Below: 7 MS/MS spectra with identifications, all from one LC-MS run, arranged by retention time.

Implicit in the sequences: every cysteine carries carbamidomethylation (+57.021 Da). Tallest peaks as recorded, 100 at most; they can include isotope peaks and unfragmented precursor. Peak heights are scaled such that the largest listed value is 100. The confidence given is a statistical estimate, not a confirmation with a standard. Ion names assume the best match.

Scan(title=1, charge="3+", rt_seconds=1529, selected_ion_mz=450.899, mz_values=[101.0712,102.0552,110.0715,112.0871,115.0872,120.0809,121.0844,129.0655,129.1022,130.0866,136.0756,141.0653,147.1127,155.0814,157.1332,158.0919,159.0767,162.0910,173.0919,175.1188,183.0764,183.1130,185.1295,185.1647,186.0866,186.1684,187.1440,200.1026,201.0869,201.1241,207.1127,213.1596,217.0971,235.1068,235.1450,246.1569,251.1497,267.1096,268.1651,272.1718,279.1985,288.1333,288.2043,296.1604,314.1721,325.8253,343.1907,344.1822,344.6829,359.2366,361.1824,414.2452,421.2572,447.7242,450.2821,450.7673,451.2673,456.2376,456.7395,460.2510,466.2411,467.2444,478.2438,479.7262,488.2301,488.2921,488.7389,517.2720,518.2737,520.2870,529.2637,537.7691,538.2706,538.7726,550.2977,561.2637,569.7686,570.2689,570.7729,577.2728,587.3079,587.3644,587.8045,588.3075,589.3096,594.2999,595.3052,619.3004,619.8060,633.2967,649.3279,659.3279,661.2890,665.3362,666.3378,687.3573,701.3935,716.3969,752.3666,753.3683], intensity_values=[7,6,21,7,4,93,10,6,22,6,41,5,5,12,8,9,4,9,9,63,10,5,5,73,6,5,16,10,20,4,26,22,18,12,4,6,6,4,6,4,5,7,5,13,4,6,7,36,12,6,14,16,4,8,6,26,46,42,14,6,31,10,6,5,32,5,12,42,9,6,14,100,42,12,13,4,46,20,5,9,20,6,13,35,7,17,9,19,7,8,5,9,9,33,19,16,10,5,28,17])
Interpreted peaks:
175.1188 → y1 +R
478.2438 → y4 +M[Oxidation]GV
325.8253 → y8+++
569.7686 → y9++ +Y
619.3004 → y10++ +V
213.1596 → b2 +IV
158.0919 → y1-NH3
414.2452 → y4-CH4SO
288.1333 → y5-H2O++
479.7262 → y8-NH3++
537.7691 → y9-CH4SO++
587.3079 → y10-CH4SO++
185.1647 → a2
102.0552 → imm E
112.0871 → imm R-NH3
136.0756 → imm Y
186.1684 → a2 iso1
538.2706 → y9-CH4SO++ iso1
538.7726 → y9-CH4SO++ iso2
570.2689 → y9++ iso1
570.7729 → y9++ iso2
587.8045 → y10-CH4SO++ iso1
619.8060 → y10++ iso1
Putative peptide: IVYPERDM[Oxidation]GVR
Confidence: 99%
Another precursor seems to contribute: FSAQGYAR (2+, m/z 450.22): b2 235.1068, y2 246.1569, y4 466.2411, y5 594.2999, y6 665.3362, y7 752.3666

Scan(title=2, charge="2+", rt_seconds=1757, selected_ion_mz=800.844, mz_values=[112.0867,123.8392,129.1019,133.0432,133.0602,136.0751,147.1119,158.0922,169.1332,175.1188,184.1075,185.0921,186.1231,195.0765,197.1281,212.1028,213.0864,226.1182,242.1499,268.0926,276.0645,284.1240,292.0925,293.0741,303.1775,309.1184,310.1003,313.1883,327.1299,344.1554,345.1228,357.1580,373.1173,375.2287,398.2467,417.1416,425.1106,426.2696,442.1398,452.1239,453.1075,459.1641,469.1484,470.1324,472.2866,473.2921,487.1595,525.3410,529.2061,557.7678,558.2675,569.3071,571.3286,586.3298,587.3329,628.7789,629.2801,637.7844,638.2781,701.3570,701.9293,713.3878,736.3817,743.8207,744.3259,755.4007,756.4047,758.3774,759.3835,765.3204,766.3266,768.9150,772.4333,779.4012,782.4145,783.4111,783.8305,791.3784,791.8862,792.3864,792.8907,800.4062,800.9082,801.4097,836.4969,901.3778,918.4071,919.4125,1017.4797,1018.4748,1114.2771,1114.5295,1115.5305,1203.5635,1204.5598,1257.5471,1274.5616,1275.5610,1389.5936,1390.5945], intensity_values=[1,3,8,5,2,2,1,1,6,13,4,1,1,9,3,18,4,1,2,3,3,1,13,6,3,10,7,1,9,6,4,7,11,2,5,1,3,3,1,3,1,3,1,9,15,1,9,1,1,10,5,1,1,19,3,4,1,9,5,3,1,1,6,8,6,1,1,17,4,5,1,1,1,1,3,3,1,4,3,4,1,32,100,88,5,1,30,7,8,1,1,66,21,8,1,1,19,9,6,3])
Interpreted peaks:
175.1188 → y1 +R
472.2866 → y4 +PSI
586.3298 → y5 +N
701.3570 → y6 +D
758.3774 → y7 +G
918.4071 → y8 +C
1017.4797 → y9 +V
1114.5295 → y10 +P
557.7678 → y10++
1274.5616 → y11 +C
637.7844 → y11++
1389.5936 → y12 +D
743.8207 → y13++ +P
212.1028 → b2 +NP
327.1299 → b3 +D
487.1595 → b4 +C
158.0922 → y1-NH3
569.3071 → y5-NH3
901.3778 → y8-NH3
628.7789 → y11-H2O++
195.0765 → b2-NH3
309.1184 → b3-H2O
310.1003 → b3-NH3
469.1484 → b4-H2O
470.1324 → b4-NH3
184.1075 → a2
459.1641 → a4
169.1332 → int PV-CO
185.0921 → int PS
197.1281 → int PV
213.0864 → int PD
276.0645 → int DC
357.1580 → int CPV
373.1173 → int PDC
529.2061 → int PVCGD
112.0867 → imm R-NH3
133.0432 → imm C(cam)
473.2921 → y4 iso1
558.2675 → y10++ iso1
587.3329 → y5 iso1
629.2801 → y11-H2O++ iso1
744.3259 → y13++ iso1
759.3835 → y7 iso1
919.4125 → y8 iso1
1018.4748 → y9 iso1
1115.5305 → y10 iso1
1275.5610 → y11 iso1
1390.5945 → y12 iso1
Putative peptide: NPDCPVCGDNPSIR
Confidence: 99%

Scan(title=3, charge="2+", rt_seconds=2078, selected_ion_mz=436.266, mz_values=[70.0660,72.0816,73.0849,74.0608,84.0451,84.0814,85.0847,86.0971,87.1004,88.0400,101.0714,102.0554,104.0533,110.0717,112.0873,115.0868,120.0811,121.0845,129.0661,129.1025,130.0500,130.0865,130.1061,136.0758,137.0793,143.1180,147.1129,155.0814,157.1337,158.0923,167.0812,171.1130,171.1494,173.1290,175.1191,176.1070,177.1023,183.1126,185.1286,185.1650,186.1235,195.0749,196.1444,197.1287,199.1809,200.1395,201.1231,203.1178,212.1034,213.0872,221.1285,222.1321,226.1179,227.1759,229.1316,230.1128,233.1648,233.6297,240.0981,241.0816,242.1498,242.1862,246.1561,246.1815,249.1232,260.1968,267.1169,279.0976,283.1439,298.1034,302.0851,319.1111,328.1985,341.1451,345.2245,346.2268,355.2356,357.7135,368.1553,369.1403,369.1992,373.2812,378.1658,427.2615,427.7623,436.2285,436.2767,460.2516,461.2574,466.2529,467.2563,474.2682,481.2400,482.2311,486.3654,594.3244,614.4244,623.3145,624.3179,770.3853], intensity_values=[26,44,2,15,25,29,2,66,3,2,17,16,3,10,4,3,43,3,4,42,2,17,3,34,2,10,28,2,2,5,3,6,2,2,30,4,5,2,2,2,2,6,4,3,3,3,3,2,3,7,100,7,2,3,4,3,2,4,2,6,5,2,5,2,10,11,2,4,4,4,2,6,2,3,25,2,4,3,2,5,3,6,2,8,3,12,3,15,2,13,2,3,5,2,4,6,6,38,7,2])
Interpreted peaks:
147.1129 → y1 +K
260.1968 → y2 +L
373.2812 → y3 +L
486.3654 → y4 +I
614.4244 → y6 +GA
129.1025 → y1-H2O
130.0865 → y1-NH3
242.1862 → y2-H2O
240.0981 → b2-H2O
241.0816 → b2-NH3
298.1034 → b3-NH3
368.1553 → b4-H2O
369.1403 → b4-NH3
481.2400 → b5-H2O
594.3244 → b6-H2O
101.0714 → a1
230.1128 → a2
427.2615 → precursor-H2O++
242.1498 → int GAI
355.2356 → int GAIL
84.0451 → imm E-H2O
84.0814 → imm K-NH3
86.0971 → imm L/I
102.0554 → imm E
85.0847 → imm K-NH3 iso1
87.1004 → imm L/I iso1
130.1061 → y1-H2O iso1
427.7623 → precursor-H2O++ iso1
Putative peptide: QEGAILLK
Confidence: 99%
Another precursor seems to contribute: TFYDVAR (2+, m/z 436.22): y1 175.1191, y2 246.1561, b2 249.1232, y3 345.2245, y4 460.2516, y5 623.3145, y6 770.3853

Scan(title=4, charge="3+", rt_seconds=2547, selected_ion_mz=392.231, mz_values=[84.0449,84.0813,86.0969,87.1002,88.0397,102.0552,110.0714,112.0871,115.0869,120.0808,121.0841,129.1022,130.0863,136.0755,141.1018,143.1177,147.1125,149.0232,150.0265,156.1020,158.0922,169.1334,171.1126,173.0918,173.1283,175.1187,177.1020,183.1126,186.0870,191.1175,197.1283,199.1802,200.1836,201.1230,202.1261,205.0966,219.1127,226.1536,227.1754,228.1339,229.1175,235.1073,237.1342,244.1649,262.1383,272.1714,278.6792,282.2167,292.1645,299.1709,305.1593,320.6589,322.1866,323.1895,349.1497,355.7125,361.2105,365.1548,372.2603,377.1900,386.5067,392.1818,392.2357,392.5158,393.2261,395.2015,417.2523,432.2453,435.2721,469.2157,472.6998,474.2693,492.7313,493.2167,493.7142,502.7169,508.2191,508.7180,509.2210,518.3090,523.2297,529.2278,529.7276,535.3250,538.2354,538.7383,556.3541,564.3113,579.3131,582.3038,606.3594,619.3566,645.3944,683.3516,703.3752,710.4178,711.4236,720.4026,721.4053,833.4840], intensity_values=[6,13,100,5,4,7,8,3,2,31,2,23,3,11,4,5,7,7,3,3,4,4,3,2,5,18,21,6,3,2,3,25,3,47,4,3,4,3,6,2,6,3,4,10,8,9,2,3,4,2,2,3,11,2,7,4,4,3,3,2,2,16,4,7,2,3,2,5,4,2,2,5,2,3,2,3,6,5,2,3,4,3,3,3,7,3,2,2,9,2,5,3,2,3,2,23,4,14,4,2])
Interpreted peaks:
147.1125 → y1 +K
244.1649 → y2 +P
372.2603 → y3 +K
535.3250 → y4 +Y
606.3594 → y5 +A
720.4026 → y6 +N
833.4840 → y7 +I
229.1175 → b2 +DL
129.1022 → y1-H2O
130.0863 → y1-NH3
226.1536 → y2-H2O
703.3752 → y6-NH3
88.0397 → a1
201.1230 → a2
299.1709 → int INA
349.1497 → int NAY
84.0813 → imm K-NH3
86.0969 → imm L/I
136.0755 → imm Y
87.1002 → imm L/I iso1
202.1261 → a2 iso1
721.4053 → y6 iso1
Putative peptide: DLIINAYKPK
Confidence: 99%

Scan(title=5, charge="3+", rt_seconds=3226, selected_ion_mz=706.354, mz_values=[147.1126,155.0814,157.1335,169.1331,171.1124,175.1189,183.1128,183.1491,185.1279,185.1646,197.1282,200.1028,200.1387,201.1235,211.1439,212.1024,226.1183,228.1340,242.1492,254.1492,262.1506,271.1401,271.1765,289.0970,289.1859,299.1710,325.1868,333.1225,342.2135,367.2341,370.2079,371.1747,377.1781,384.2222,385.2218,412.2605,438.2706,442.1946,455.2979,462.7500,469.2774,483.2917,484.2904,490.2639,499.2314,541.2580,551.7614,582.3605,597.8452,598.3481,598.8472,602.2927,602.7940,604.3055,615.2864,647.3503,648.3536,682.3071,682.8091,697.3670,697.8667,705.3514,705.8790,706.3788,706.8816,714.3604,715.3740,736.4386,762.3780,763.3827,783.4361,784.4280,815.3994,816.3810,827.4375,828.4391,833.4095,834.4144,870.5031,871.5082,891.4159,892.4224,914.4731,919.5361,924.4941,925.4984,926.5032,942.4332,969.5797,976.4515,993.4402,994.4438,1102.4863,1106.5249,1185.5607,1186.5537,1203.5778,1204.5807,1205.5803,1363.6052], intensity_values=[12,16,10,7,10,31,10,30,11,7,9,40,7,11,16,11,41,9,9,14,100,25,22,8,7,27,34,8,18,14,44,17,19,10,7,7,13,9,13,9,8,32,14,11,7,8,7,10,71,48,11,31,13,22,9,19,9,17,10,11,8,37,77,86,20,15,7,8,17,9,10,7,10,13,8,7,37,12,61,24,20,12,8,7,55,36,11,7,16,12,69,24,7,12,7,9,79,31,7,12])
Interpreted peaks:
175.1189 → y1 +R
262.1506 → y2 +S
377.1781 → y3 +D
490.2639 → y4 +L
604.3055 → y5 +N
833.4095 → y7 +QT
993.4402 → y8 +C
1106.5249 → y9 +L
1203.5778 → y10 +P
602.2927 → y10++
1363.6052 → y11 +C
682.3071 → y11++
200.1028 → b3 +AGA
299.1710 → b4 +V
370.2079 → b5 +A
483.2917 → b6 +I
582.3605 → b7 +V
914.4731 → b10 +TAC
815.3994 → y7-H2O
816.3810 → y7-NH3
1185.5607 → y10-H2O
1186.5537 → y10-NH3
736.4386 → b9-H2O
271.1765 → a4
342.2135 → a5
455.2979 → a6
157.1335 → int AI-CO
171.1124 → int AV
183.1128 → int VT-H2O
183.1491 → int PL-CO
185.1279 → int AI
200.1387 → int NL-CO
201.1235 → int VT
211.1439 → int PL
228.1340 → int NL
242.1492 → int AVA
289.0970 → int CQ
333.1225 → int TAC
371.1747 → int CPL
499.2314 → int PLCQ
484.2904 → b6 iso1
602.7940 → y10++ iso1
682.8091 → y11++ iso1
834.4144 → y7 iso1
994.4438 → y8 iso1
1204.5807 → y10 iso1
1205.5803 → y10 iso2
Putative peptide: AGAVAIVTACPLCQTNLDSR
Confidence: 99%

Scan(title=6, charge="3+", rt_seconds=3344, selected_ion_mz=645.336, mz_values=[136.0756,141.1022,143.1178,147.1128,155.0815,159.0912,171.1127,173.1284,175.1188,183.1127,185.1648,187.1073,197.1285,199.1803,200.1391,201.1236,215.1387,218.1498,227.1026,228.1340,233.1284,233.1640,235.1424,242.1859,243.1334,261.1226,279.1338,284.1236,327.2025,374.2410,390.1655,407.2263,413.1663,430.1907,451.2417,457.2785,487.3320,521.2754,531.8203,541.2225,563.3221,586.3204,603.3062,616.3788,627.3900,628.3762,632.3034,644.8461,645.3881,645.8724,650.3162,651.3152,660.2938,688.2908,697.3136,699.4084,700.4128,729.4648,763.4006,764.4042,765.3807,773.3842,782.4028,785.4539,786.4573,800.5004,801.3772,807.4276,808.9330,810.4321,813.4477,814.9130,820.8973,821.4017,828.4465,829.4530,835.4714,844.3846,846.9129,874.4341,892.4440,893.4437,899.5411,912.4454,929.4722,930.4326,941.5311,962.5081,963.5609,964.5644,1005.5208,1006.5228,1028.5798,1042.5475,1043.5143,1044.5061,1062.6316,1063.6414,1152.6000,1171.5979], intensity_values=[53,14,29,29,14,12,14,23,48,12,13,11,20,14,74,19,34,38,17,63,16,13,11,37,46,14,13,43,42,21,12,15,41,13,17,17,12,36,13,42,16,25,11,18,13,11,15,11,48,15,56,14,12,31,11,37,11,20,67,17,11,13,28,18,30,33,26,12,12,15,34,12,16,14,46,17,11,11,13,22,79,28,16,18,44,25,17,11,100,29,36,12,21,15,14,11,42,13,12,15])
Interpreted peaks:
147.1128 → y1 +K
218.1498 → y2 +A
374.2410 → y4 +GV
521.2754 → y5 +M[Oxidation]
650.3162 → y6 +E
763.4006 → y7 +L
892.4440 → y8 +E
1005.5208 → y9 +L
1152.6000 → y10 +F
846.9129 → y15++
242.1859 → b2 +LK
782.4028 → b7
929.4722 → b8 +F
1042.5475 → b9 +L
1171.5979 → b10 +E
200.1391 → y2-H2O
201.1236 → y2-NH3
457.2785 → y5-CH4SO
586.3204 → y6-CH4SO
632.3034 → y6-H2O
828.4465 → y8-CH4SO
874.4341 → y8-H2O
941.5311 → y9-CH4SO
814.9130 → y15-CH4SO++
765.3807 → b7-NH3
912.4454 → b8-NH3
228.1340 → int GVA
284.1236 → int PGE
413.1663 → int PGEE
541.2225 → int PGEEQ
688.2908 → int PGEEQF
651.3152 → y6 iso1
764.4042 → y7 iso1
829.4530 → y8-CH4SO iso1
893.4437 → y8 iso1
1006.5228 → y9 iso1
Putative peptide: LKPGEEQFLELEM[Oxidation]GVAK
Confidence: 99%

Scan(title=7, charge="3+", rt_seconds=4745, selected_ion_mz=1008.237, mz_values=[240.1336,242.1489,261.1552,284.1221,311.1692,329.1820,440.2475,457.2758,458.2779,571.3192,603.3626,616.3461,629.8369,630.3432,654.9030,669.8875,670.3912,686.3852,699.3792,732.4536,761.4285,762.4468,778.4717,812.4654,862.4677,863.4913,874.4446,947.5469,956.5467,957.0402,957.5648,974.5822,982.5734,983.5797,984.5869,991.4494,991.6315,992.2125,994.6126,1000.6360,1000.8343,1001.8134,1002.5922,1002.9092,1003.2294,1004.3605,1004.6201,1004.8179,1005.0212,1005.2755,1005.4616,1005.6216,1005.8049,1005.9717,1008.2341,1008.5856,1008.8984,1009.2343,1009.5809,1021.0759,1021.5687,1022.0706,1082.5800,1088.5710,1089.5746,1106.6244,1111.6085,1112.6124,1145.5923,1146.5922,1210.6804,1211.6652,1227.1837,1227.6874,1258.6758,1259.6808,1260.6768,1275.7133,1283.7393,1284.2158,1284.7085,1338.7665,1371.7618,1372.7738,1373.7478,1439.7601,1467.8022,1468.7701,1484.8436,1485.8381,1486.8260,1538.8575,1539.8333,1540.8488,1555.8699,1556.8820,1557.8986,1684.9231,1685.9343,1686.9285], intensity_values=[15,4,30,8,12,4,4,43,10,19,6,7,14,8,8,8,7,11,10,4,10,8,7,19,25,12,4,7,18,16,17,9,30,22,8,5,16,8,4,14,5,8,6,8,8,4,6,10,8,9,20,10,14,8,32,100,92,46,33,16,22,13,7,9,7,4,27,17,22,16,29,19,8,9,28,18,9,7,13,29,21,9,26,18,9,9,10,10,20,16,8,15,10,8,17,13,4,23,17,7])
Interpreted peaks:
261.1552 → y2 +NK
457.2758 → y4 +PV
571.3192 → y5 +N
699.3792 → y6 +Q
812.4654 → y7 +L
982.5734 → y9 +GL
1111.6085 → y10 +E
1210.6804 → y11 +V
1338.7665 → y12 +K
669.8875 → y12++
1467.8022 → y13 +E
1538.8575 → y14 +A
603.3626 → b5
761.4285 → b7 +GT
862.4677 → b8 +T
1088.5710 → b10 +PE
1145.5923 → b11 +G
1258.6758 → b12 +I
629.8369 → b12++
1371.7618 → b13 +L
686.3852 → b13++
1484.8436 → b14 +L
1555.8699 → b15 +A
1684.9231 → b16 +E
956.5467 → b18++ +KV
1021.0759 → b19++ +E
440.2475 → y4-NH3
947.5469 → b18-H2O++
1008.2341 → precursor+++
242.1489 → int LQ
284.1221 → int PEG
311.1692 → int NPV
329.1820 → int AEK
458.2779 → y4 iso1
630.3432 → b12++ iso1
670.3912 → y12++ iso1
957.0402 → b18++ iso1
983.5797 → y9 iso1
984.5869 → y9 iso2
1021.5687 → b19++ iso1
1022.0706 → b19++ iso2
1089.5746 → b10 iso1
1112.6124 → y10 iso1
1146.5922 → b11 iso1
1259.6808 → b12 iso1
1260.6768 → b12 iso2
1372.7738 → b13 iso1
1485.8381 → b14 iso1
1556.8820 → b15 iso1
1557.8986 → b15 iso2
1685.9343 → b16 iso1
1686.9285 → b16 iso2
Putative peptide: GRIIYGTTPEGILLAEKVEGLLQNPVNK
Confidence: 99%

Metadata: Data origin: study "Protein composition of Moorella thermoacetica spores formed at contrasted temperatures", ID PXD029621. Biological source: Moorella thermoacetica ATCC 39073. Sample conditions: strain: ATCC 39073; material: spores; treatment: sporulation at 55 °C; medium: meat liver agar; extract: total spore protein extract. Protease: trypsin. The spectra come from Exactive Plus, and fragmentation was by HCD.